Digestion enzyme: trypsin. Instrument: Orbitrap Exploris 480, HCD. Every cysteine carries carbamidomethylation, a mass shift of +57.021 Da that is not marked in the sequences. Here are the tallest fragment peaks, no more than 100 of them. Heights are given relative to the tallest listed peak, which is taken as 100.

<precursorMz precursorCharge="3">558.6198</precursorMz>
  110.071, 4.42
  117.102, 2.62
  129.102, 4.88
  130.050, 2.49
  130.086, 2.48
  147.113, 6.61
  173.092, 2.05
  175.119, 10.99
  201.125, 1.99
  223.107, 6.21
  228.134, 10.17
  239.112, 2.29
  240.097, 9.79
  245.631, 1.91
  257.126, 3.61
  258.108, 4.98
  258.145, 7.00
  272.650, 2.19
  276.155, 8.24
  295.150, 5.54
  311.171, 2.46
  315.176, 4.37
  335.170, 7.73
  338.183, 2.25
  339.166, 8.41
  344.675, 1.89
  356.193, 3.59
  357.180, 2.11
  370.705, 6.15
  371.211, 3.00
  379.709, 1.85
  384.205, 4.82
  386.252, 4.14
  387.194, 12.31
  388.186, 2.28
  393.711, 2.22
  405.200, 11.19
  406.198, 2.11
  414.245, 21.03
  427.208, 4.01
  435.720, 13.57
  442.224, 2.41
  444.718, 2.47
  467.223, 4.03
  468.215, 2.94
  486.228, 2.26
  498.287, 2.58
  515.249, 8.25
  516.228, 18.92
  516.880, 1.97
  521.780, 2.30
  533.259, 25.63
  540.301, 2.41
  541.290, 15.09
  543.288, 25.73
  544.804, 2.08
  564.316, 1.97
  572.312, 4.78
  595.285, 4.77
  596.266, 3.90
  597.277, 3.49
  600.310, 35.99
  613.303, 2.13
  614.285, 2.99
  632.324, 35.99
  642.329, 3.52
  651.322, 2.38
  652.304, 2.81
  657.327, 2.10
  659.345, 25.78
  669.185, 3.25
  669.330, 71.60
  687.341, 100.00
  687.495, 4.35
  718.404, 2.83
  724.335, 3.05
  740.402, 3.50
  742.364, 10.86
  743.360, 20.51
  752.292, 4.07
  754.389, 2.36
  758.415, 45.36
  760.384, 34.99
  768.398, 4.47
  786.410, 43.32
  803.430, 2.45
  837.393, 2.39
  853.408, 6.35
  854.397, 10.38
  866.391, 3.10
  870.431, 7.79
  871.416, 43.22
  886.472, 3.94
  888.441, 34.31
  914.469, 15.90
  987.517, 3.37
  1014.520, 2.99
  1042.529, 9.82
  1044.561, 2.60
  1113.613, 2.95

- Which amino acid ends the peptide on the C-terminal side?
  Lysine, K.

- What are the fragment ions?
  b7 = 687.341, b7-18 = 669.330, a8 = 758.415, b8 = 786.410, y7-17 = 871.416, b6 = 600.310, y5 = 632.324, y6 = 760.384, y7 = 888.441, a7 = 659.345, b5 = 543.288, y4 = 533.259, b4 = 414.245, y6-17 = 743.360, y4-17 = 516.228, b9 = 914.469, y7-18^2+ = 435.720, y3 = 405.200, internal VQ = 228.134, b10 = 1042.529, internal QE-18 = 240.097, internal VQE-18 = 339.166, y4-18 = 515.249, y2 = 276.155, y7-18 = 870.431, b7-18^2+ = 335.170, y2-18 = 258.145, y1 = 147.113, internal QE = 258.108, y1-18 = 129.102, a6 = 572.312, b8-18 = 768.398, b3 = 315.176, a4 = 386.252, a9 = 886.472, internal QQ = 257.126, internal VQQ = 356.193, y8 = 987.517, y1-17 = 130.086, b8^2+ = 393.711, internal VQE = 357.180, internal TV = 201.125

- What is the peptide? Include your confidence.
  RGTVEGSVQQVQEEK
Probability correct: 0.99